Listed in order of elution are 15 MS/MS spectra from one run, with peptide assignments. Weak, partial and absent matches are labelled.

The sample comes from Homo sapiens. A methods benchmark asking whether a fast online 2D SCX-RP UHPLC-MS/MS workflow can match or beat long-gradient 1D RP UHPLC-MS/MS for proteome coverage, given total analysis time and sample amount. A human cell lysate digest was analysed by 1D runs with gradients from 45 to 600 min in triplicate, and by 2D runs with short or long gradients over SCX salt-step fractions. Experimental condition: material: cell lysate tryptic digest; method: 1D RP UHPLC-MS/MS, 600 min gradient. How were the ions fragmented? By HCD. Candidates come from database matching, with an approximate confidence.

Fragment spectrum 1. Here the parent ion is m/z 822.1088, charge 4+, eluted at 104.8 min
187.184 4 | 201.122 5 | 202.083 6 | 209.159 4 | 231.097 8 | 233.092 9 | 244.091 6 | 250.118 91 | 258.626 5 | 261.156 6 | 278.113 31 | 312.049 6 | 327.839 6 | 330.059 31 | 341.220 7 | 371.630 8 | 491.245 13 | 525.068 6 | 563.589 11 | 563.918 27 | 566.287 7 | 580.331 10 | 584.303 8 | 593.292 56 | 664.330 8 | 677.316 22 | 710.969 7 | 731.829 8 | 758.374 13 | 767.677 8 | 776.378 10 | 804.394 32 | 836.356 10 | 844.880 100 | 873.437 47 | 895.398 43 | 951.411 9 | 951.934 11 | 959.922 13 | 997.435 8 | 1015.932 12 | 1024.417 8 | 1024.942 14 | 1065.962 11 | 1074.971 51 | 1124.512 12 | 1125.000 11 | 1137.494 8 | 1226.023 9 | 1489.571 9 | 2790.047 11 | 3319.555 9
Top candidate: NYSDLDQSNVTEETPEGEEHHPVADTENK selected as M+1
Conf.: 0.60
Alternative assignments: NYSDLDQSN(deam)VTEETPEGEEHHPVADTENK [0.20]; NYSDLDQ(deam)SNVTEETPEGEEHHPVADTENK [0.10]
Protein match: SERPINE1 mRNA-binding protein 1 (SERBP1, Q8NC51)
Location: 245-273
Marked peaks, taking the likeliest candidate:
201.122	int(VT)
202.083	int(SN)
231.097	int(TE)
244.091	int(DQ)
250.118	a2
261.156	y2
278.113	b2
491.245	y4
563.589	y15+++
563.918	y15+++ 13C
677.316	y6
731.829	y13++
758.374	y7-H2O
776.378	y7
836.356	b7
844.880	y15++
873.437	y8
895.398	y16++
951.411	y17-NH3++
959.922	y17++
1015.932	y18-NH3++
1065.962	y19-H2O++
1074.971	y19++
1124.512	y20++

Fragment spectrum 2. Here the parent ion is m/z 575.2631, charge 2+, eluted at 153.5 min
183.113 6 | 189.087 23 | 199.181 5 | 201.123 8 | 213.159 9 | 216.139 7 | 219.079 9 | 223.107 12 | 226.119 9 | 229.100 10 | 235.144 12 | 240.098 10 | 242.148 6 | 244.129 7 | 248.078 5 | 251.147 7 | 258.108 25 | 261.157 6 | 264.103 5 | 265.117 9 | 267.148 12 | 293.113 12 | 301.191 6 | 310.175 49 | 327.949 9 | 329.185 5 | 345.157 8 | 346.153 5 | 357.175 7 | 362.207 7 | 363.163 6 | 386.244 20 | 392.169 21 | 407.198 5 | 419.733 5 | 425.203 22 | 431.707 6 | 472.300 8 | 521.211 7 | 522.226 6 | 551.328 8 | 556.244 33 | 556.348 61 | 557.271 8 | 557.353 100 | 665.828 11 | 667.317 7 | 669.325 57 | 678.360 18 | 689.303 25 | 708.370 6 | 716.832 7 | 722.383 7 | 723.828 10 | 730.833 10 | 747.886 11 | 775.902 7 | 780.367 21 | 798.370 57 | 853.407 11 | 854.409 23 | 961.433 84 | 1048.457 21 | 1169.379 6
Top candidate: TSYELMDYK
Conf.: 0.99
Alternative assignments: none found
PTMs: none
Elemental formula: C51H76N10O18S
Intensity explained: 36%
Protein match: 26S proteasome non-ATPase regulatory subunit 6 (PSMD6, Q15008)
Location: 209-217
Marked peaks:
189.087	b2
310.175	y2
425.203	y3
556.244	y4
669.325	y5
780.367	y6-H2O
798.370	y6
961.433	y7
1048.457	y8

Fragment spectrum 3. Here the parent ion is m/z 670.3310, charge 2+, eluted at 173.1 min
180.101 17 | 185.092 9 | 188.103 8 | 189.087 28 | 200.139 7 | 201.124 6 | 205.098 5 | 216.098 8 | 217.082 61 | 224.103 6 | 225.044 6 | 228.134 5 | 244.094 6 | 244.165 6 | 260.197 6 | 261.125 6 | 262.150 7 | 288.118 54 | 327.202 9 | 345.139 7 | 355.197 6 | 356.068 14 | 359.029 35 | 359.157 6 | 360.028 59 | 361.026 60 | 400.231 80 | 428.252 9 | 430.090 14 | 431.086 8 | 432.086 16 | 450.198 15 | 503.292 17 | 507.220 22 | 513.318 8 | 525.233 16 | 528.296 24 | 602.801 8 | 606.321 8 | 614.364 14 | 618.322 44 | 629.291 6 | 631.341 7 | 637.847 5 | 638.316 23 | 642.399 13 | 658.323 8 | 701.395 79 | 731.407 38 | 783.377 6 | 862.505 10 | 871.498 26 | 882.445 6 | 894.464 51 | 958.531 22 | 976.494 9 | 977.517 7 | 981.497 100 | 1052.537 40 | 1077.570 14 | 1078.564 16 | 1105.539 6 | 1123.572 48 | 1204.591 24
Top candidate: SEAASYLDQISR
Conf.: 0.99
Alternative assignments: none found
PTMs: none
Elemental formula: C56H90N16O22
Intensity explained: 38%
Protein match: Proteasome activator complex subunit 3 (PSME3, P61289)
Location: 170-181
Marked peaks:
189.087	a2
217.082	b2
262.150	y2
288.118	b3
359.157	b4
503.292	y4
618.322	y5
731.407	y6
894.464	y7
981.497	y8
1052.537	y9
1123.572	y10

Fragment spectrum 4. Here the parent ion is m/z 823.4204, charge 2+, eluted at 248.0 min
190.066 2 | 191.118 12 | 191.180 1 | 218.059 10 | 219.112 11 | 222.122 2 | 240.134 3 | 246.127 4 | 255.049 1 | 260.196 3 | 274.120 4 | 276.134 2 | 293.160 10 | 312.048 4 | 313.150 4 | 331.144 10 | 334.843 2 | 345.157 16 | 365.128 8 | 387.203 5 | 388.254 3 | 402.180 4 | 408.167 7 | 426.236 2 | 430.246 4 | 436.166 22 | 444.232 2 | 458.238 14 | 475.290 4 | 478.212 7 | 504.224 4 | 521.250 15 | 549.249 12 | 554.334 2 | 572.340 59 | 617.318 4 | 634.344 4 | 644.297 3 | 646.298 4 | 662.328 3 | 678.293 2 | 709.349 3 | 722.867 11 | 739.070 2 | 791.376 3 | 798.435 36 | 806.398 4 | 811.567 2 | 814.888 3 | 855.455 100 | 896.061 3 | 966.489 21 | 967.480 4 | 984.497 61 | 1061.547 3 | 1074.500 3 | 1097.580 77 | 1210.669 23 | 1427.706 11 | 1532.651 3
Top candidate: AFGC(cam)ILEGPEPSQLK
Conf.: 0.99
Alternative assignments: none found
PTMs: carbamidomethylation on C4
Elemental formula: C73H116N18O23S
Intensity explained: 82%
Protein match: Importin subunit beta-1 (KPNB1, Q14974)
Location: 389-403
Marked peaks:
190.066	int(GC(cam)-CO)
191.118	a2
218.059	int(GC(cam))
219.112	b2
246.127	int(C(cam)I-CO)
260.196	y2
274.120	int(C(cam)I)
276.134	b3
313.150	int(PSQ)
331.144	int(GC(cam)I)
365.128	int(FGC(cam))
387.203	int(C(cam)IL)
388.254	y3
408.167	a4
426.236	int(PSQL)
436.166	b4
475.290	y4
478.212	int(FGC(cam)I)
521.250	a5
549.249	b5
554.334	y5-H2O
572.340	y5
662.328	b6
791.376	b7
798.435	y7
855.455	y8
966.489	y9-H2O
967.480	y9-NH3
984.497	y9
1074.500	b10
1097.580	y10
1210.669	y11
1427.706	y13

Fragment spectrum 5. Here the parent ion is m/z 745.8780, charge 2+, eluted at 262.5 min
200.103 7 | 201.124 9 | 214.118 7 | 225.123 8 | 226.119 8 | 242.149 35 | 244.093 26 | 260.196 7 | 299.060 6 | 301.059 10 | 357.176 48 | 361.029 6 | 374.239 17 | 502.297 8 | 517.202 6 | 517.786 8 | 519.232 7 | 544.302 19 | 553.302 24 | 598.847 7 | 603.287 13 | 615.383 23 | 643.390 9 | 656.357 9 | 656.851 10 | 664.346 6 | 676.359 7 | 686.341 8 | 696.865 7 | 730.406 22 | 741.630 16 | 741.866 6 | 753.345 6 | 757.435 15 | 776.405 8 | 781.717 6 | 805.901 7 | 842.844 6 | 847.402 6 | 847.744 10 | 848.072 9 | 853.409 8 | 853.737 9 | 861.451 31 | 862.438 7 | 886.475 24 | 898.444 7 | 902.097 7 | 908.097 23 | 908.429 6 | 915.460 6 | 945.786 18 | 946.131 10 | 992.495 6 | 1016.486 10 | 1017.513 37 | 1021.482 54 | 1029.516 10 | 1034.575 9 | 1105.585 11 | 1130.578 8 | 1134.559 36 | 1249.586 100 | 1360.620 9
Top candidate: IQDLC(cam)MDLQNLK
Conf.: 0.99
Alternative assignments: none found
PTMs: carbamidomethylation on C5
Elemental formula: C62H107N17O21S2
Intensity explained: 46%
Protein match: Adenylosuccinate lyase (ADSL, P30566)
Location: 176-187
Marked peaks:
225.123	b2-NH3
242.149	b2
244.093	int(QD)
260.196	y2
357.176	b3
374.239	y3
502.297	y4
517.202	int(QDLC(cam))
615.383	y5
730.406	y6
861.451	y7
1021.482	y8
1134.559	y9
1249.586	y10
1360.620	y11-NH3

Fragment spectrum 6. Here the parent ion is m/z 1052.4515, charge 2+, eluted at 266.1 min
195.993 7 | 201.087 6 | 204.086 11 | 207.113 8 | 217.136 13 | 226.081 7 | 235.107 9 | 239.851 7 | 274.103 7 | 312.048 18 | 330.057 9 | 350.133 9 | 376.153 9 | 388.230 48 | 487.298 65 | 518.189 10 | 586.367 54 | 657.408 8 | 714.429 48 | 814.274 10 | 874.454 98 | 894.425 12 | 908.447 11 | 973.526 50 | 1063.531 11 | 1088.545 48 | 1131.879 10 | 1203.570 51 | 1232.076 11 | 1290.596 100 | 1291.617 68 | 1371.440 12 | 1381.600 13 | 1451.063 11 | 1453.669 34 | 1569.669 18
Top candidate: GESFDDYSDDVC(cam)GAVVNVR
Conf.: 0.99
Alternative assignments: none found
PTMs: carbamidomethylation on C12
Elemental formula: C87H130N24O35S
Intensity explained: 71%
Protein match: Eukaryotic translation initiation factor 4E (EIF4E, P06730)
Location: 139-157
Marked peaks:
207.113	int(SF-CO)
235.107	int(SF)
274.103	b3
350.133	int(SFD)
388.230	y3
487.298	y4
518.189	b5-H2O
586.367	y5
657.408	y6
714.429	y7
814.274	b7
874.454	y8
973.526	y9
1088.545	y10
1203.570	y11
1290.596	y12
1453.669	y13

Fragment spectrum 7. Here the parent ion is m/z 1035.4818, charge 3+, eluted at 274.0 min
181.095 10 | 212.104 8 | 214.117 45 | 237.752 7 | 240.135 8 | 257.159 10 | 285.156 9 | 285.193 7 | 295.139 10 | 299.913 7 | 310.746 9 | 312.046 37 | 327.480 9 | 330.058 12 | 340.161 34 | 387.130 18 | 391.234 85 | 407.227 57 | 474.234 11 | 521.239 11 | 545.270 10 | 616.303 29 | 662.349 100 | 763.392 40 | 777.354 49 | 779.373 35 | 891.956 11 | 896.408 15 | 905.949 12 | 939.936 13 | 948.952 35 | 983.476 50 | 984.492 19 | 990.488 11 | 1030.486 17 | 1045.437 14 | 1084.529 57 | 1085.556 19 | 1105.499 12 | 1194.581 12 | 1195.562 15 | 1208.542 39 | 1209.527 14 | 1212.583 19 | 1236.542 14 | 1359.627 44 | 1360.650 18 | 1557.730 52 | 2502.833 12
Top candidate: AAAAPAYSPNMYPGANPTFQTGYTPGTPYK
Conf.: 0.90
Alternative assignments: none found
PTMs: none
Elemental formula: C142H202N34O43S
Intensity explained: 64%
Protein match: Myelin-associated neurite-outgrowth inhibitor (FAM168B, A1KXE4)
Location: 31-60
Marked peaks:
214.117	b3
240.135	int(AAP)
257.159	a4
285.156	b4
340.161	int(PGAN)
407.227	y3
474.234	int(PTFQ)
616.303	b7
662.349	y6
763.392	y7
779.373	y14++
896.408	b10-H2O
939.936	y18-H2O++
948.952	y18++
983.476	y9
1030.486	y19++
1084.529	y10
1194.581	y11-H2O
1195.562	y11-NH3
1208.542	b12
1212.583	y11
1236.542	y23-NH3++
1359.627	y12
1557.730	y14

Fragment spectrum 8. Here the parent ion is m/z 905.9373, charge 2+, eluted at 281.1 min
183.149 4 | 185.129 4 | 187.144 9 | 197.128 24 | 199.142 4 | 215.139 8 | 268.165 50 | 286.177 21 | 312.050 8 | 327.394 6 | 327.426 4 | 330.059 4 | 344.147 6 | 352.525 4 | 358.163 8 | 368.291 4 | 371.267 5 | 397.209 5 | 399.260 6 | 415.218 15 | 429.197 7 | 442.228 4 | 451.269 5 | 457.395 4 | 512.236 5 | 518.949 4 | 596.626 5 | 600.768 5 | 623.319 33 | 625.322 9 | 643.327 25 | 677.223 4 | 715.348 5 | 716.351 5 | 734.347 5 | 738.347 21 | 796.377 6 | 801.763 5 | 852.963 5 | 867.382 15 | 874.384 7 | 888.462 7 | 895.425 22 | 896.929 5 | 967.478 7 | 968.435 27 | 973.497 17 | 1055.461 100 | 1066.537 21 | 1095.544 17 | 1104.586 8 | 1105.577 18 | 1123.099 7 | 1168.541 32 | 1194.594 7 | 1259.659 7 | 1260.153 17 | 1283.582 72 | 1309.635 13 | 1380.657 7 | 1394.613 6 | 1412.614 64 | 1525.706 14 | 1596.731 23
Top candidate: ITALEDISTEDGDRLY
Conf.: 0.99
Alternative assignments: none found
PTMs: none
Elemental formula: C77H123N19O31
Intensity explained: 67%
Protein match: Centromere/kinetochore protein zw10 homolog (ZW10, O43264)
Location: 668-683
Marked peaks:
185.129	int(AL)
187.144	a2
197.128	b2-H2O
215.139	b2
268.165	b3-H2O
286.177	b3
358.163	int(LED)
371.267	a4
399.260	b4
415.218	int(TALE)
429.197	int(ALED)
451.269	y3
623.319	y5
625.322	b6-H2O
643.327	b6
738.347	y6
867.382	y7
896.929	parent-H2O++
968.435	y8
1055.461	y9
1168.541	y10
1283.582	y11
1394.613	y12-H2O
1412.614	y12
1525.706	y13
1596.731	y14

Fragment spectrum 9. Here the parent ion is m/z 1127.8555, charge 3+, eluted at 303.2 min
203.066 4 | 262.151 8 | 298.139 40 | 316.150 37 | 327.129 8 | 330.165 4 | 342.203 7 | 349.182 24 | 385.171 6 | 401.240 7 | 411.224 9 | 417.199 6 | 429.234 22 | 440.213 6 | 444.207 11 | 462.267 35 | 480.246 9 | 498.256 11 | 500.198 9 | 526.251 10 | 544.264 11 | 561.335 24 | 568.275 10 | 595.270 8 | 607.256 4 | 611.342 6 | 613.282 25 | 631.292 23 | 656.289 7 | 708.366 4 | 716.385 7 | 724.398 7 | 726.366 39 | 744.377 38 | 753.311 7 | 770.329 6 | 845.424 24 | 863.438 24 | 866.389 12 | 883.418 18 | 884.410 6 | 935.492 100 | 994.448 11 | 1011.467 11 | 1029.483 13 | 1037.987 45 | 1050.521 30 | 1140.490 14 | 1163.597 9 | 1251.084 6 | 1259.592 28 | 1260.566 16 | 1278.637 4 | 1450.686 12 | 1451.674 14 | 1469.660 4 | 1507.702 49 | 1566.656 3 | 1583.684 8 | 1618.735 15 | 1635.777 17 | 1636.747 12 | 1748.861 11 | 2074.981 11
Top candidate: (ac)-KPSDEHKTDLNPDNLQGGDDLDPNYVLSSR
Conf.: 0.90
Alternative assignments: none found
PTMs: acetylation on the N-terminus
Elemental formula: C142H221N41O55
Intensity explained: 49%
Protein match: Creatine kinase B-type (CKB, P12277)
Location: 101-130
Marked peaks:
203.066	int(SD)
262.151	y2
327.129	int(NPD)
330.165	int(TDL)
349.182	y3
440.213	int(DLNP)
444.207	int(TDLN)
462.267	y4
561.335	y5
568.275	int(PDNLQ)
724.398	y6
935.492	y8
1029.483	y19-NH3++
1037.987	y19++
1050.521	y9
1163.597	y10
1251.084	y23-NH3++
1259.592	y23++
1278.637	y11
1450.686	y13
1451.674	b26-H2O++
1507.702	y14
1618.735	y15-NH3
1635.777	y15
1748.861	y16
2074.981	y19

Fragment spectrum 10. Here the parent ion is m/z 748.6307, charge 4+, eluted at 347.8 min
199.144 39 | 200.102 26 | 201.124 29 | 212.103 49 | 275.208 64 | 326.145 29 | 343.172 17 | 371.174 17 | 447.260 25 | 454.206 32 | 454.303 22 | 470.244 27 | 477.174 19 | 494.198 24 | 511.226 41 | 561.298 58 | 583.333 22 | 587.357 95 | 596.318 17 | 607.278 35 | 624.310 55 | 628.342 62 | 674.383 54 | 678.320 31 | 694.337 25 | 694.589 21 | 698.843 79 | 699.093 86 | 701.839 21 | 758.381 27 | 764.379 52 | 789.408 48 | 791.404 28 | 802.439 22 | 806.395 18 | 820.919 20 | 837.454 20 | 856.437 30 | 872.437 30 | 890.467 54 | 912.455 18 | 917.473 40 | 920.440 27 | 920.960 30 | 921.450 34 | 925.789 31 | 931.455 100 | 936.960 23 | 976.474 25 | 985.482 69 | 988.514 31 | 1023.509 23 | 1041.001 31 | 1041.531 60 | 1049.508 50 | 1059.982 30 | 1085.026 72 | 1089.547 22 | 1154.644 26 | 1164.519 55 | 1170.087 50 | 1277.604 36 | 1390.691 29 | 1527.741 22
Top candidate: VVPNNQGIAQEEALHLIDEMDLNGDKK selected as M+1
Conf.: 0.70
Alternative assignments: VVPN(deam)NQGIAQEEALHLIDEMDLNGDKK [0.10]; VVPNN(deam)QGIAQEEALHLIDEMDLNGDKK [0.05]
Protein match: Reticulocalbin-2 (RCN2, Q14257)
Location: 256-282
Marked peaks, taking the likeliest candidate:
199.144	b2
200.102	int(AQ)
212.103	int(PN)
275.208	y2
326.145	int(PNN)
447.260	y4
454.206	int(PNNQ)
511.226	int(PNNQG)
561.298	y5
624.310	int(PNNQGI)
674.383	y6
698.843	y25++++
699.093	y25++++ 13C
764.379	y13++
789.408	y7
820.919	y14++
856.437	y15++
912.455	y16-NH3++
920.440	y8
920.960	y16++
921.450	y8 13C
931.455	y25+++
976.474	y17-H2O++
985.482	y17++
1041.001	y18-NH3++
1085.026	y19++
1164.519	y10
1170.087	y21++
1277.604	y11
1390.691	y12
1527.741	y13

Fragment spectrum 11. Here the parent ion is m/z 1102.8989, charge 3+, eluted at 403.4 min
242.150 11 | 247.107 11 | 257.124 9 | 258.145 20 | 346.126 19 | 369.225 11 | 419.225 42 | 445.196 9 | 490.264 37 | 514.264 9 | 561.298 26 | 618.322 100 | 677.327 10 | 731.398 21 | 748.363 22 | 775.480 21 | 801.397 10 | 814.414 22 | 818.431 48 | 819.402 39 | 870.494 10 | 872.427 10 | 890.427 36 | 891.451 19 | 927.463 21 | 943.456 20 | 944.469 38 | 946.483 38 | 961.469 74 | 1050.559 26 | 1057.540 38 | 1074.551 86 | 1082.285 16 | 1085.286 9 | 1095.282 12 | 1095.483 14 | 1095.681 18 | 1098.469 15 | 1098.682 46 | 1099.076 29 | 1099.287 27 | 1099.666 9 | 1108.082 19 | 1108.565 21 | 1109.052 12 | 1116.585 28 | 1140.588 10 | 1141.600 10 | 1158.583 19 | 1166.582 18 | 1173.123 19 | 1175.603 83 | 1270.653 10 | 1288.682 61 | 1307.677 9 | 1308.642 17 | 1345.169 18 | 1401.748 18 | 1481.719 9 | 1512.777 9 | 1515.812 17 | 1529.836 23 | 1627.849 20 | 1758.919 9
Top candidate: SGIQQYAAAALPTLYNQNLLTQQSIGAAGSQK selected as M+1
Conf.: 0.85
Alternative assignments: none found
PTMs: none
Elemental formula: C144H233N41O48
Intensity explained: 63%
Protein match: CUGBP Elav-like family member 1 (CELF1, Q92879)
Location: 364-395
Marked peaks:
242.150	int(IQ)
257.124	int(QQ)
258.145	b3
419.225	y4
490.264	y5
514.264	b5
561.298	y6
618.322	y7
677.327	b6
731.398	y8
748.363	b7
801.397	b8-H2O
818.431	y9
819.402	b8
872.427	b9-H2O
890.427	b9
943.456	b10-H2O
946.483	y10
961.469	b10
1057.540	b11-NH3
1074.551	b11
1108.082	y21-NH3++
1116.585	y21++
1158.583	y12-NH3
1173.123	y22++
1175.603	y12
1270.653	y13-H2O
1288.682	y13
1401.748	y14
1515.812	y15

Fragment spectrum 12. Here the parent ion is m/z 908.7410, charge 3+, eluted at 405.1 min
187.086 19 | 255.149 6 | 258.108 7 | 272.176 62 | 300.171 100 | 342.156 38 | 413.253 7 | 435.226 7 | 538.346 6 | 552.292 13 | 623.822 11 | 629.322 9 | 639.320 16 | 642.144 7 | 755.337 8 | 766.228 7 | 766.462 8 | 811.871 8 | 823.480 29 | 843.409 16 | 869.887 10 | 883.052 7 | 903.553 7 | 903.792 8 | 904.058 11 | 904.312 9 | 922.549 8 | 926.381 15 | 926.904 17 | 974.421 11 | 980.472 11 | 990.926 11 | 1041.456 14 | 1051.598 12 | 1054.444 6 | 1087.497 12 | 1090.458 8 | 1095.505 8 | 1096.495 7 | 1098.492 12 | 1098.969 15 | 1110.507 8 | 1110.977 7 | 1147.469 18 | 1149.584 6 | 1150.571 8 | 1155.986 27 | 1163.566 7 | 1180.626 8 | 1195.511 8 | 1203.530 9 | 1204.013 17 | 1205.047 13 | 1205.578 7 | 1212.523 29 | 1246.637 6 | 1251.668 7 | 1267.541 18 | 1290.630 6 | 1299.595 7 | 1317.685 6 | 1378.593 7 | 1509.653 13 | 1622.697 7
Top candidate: LWLDNTENDLNQGDDHGFSPLHW selected as M+1
Conf.: 0.75
Alternative assignments: LWLDN(deam)TENDLNQGDDHGFSPLHW [0.10]
Protein match: Scaffold protein ILK (ILK, Q13418)
Location: 18-40
Marked peaks, taking the likeliest candidate:
187.086	y1-H2O
272.176	a2
300.171	b2
342.156	y2
413.253	b3
552.292	y4
639.320	y5
755.337	y13++
811.871	y14++
843.409	y7
980.472	y8
990.926	y17++
1041.456	y18++
1095.505	y9
1098.492	y19++
1147.469	y20-NH3++
1155.986	y20++
1203.530	y21-H2O++
1204.013	y21-NH3++
1212.523	y21++
1267.541	y11
1378.593	y12-NH3
1509.653	y13

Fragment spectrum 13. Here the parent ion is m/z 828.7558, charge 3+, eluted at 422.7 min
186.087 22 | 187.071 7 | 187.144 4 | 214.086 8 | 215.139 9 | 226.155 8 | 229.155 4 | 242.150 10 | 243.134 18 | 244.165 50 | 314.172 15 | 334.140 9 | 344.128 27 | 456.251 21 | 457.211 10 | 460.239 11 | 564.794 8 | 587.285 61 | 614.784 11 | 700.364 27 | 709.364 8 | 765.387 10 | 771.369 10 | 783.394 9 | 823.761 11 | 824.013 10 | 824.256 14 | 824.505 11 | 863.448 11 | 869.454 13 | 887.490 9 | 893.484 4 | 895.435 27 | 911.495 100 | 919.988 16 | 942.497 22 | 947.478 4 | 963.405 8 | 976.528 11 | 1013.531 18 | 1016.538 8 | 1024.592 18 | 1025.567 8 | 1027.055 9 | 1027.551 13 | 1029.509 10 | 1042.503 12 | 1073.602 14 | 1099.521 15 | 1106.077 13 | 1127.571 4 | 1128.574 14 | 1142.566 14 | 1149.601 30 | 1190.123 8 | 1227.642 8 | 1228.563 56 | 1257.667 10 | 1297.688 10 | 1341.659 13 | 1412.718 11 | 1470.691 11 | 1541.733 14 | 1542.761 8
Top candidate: NASGTTLLEALDC(cam)ILPPTRPTDK selected as M+1
Conf.: 0.45
Alternative assignments: N(deam)ASGTTLLEALDC(cam)ILPPTRPTDK [0.40]
The 1 Da shift has two readings: isotope or deamidation.
Marked peaks, taking the likeliest candidate:
186.087	b2
314.172	int(LEA)
456.251	y8++
460.239	y4
700.364	y6-NH3
863.448	y15++
893.484	y8-H2O
911.495	y8
919.988	y16++
976.528	y17++
1027.055	y18++
1027.551	y18++ 13C
1106.077	y20++
1149.601	y21++
1297.688	y11
1412.718	y12

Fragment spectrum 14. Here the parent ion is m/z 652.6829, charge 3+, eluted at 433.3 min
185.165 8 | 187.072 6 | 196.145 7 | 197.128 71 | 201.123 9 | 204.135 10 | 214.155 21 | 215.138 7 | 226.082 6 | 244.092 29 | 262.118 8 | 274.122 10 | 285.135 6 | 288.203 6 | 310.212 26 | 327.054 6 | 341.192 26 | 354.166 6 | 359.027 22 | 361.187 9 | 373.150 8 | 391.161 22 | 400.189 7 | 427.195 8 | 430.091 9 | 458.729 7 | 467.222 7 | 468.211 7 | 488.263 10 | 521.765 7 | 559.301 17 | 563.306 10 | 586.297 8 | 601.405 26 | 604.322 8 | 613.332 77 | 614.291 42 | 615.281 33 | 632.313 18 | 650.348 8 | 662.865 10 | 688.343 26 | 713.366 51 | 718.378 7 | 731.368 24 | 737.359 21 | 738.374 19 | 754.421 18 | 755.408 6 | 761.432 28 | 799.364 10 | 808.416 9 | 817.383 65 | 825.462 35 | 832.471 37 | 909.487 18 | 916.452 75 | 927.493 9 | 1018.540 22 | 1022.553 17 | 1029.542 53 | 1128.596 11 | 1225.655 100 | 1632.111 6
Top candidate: QIENFVPVLVEEAFHGK
Conf.: 0.99
Alternative assignments: none found
PTMs: none
Elemental formula: C91H138N22O26
Intensity explained: 72%
Protein match: Protein flightless-1 homolog (FLII, Q13045)
Location: 505-521
Marked peaks:
197.128	int(VP)
204.135	y2
214.155	a2
226.082	int(EN-H2O)
244.092	int(EN)
262.118	int(NF)
285.135	int(FH)
310.212	int(PVL)
341.192	y3
354.166	b3-NH3
361.187	int(NFV)
373.150	int(ENF-H2O)
391.161	int(ENF)
400.189	y7-H2O++
458.729	y8++
467.222	b4-H2O
468.211	b4-NH3
488.263	y4
559.301	y5
604.322	y11-H2O++
613.332	y11++
614.291	b5-H2O
615.281	b5-NH3
632.313	b5
662.865	y12++
688.343	y6
713.366	b6-H2O
731.368	b6
799.364	y7-H2O
817.383	y7
909.487	b8-H2O
916.452	y8
927.493	b8
1022.553	b9-H2O
1029.542	y9
1128.596	y10
1225.655	y11

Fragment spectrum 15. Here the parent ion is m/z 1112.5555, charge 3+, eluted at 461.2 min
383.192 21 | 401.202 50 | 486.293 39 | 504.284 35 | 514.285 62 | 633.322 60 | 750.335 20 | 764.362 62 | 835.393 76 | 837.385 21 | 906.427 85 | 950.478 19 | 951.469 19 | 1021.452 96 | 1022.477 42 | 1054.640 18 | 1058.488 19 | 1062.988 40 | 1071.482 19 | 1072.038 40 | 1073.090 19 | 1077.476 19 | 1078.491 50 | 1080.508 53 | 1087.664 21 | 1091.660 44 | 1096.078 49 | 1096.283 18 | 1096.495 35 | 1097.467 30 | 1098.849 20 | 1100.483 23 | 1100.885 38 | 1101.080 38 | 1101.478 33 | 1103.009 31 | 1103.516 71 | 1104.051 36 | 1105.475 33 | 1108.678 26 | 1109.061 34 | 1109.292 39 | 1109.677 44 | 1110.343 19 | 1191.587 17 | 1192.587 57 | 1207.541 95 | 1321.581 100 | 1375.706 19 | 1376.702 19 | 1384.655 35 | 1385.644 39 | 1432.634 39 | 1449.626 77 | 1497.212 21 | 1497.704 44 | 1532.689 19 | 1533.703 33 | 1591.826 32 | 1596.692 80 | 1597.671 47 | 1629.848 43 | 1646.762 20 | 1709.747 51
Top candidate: RNALSSLWGKLASEILM(ox)QNWDAAMEDLTR
Conf.: 0.90
Alternative assignments: none found
PTMs: oxidation on M17
Elemental formula: C144H231N41O46S2
Intensity explained: 40%
Protein match: Eukaryotic translation initiation factor 3 subunit E (EIF3E, P60228)
Location: 163-191
Marked peaks:
401.202	int(LASE)
504.284	y4
633.322	y5
764.362	y6
835.393	y7
906.427	y8
1021.452	y9
1103.009	y19-H2O++
1103.516	y19-NH3++
1207.541	y10
1321.581	y11
1432.634	y12-NH3
1449.626	y12
1596.692	y13
1709.747	y14